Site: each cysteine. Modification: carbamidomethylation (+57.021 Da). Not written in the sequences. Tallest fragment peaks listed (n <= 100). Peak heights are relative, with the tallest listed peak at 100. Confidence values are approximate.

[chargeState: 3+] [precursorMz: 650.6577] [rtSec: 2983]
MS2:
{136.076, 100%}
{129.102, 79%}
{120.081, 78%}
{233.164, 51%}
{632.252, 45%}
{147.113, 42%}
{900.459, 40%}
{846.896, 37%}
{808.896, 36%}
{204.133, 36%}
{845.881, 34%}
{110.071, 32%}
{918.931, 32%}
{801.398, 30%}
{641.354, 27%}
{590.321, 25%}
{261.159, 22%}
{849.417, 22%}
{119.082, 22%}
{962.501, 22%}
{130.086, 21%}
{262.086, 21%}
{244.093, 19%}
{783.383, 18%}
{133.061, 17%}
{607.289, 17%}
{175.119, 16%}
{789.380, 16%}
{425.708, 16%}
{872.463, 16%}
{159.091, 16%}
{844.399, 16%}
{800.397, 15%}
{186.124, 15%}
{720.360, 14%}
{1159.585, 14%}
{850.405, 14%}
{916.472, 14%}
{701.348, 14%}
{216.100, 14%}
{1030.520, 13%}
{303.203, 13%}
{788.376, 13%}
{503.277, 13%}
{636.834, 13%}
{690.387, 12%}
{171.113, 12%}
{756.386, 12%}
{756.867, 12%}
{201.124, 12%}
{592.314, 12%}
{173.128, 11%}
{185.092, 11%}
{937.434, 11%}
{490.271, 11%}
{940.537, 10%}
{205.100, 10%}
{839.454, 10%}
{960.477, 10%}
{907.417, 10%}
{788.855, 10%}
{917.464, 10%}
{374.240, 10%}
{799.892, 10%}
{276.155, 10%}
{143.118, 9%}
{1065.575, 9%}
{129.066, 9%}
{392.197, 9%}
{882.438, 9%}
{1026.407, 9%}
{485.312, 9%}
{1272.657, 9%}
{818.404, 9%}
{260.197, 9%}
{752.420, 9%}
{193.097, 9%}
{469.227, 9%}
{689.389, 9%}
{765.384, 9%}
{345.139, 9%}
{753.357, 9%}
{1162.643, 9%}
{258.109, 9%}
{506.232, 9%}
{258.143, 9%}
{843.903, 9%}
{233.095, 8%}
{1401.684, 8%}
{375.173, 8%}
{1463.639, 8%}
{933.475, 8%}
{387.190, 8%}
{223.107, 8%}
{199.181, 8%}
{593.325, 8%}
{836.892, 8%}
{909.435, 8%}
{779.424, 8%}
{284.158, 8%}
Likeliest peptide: LGYSQEIENHYIEGLGK - very strong, 99%
Precursor error: -0.9 ppm; Matched intensity: 35%; Bonds covered: 14 of 16; Order not shown by the fragments: Y11-I12, G14-L15
Matched peaks:
ion	m/z
immonium H	110.071
y1-H2O	129.102
y1-NH3	130.086
immonium Y	136.076
a2	143.118
y1	147.113
b2	171.113
y2-H2O	186.124
y2	204.133
SQE internal	345.139
y4	374.240
y5	503.277
y11^2+	636.834
y12^2+	701.348
y13-H2O^2+	756.386
y13-NH3^2+	756.867
y13^2+	765.384
y7	779.424
b13^2+	788.855
y14-H2O^2+	799.892
y14-NH3^2+	800.397
y14^2+	808.896
y8	916.472
y16^2+	918.931
y9	1030.520
y10	1159.585
y11	1272.657
y12	1401.684

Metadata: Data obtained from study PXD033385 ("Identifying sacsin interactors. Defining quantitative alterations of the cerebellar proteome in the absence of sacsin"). The study's record names Homo sapiens and Mus musculus. Recorded for this sample: strain: C57BL/6; material: cerebellum; genotype: wild type; extract: whole tissue lysate (8 M urea); method: Orbitrap Exploris 480. The digestion used trypsin. MS2 fragmentation method: HCD.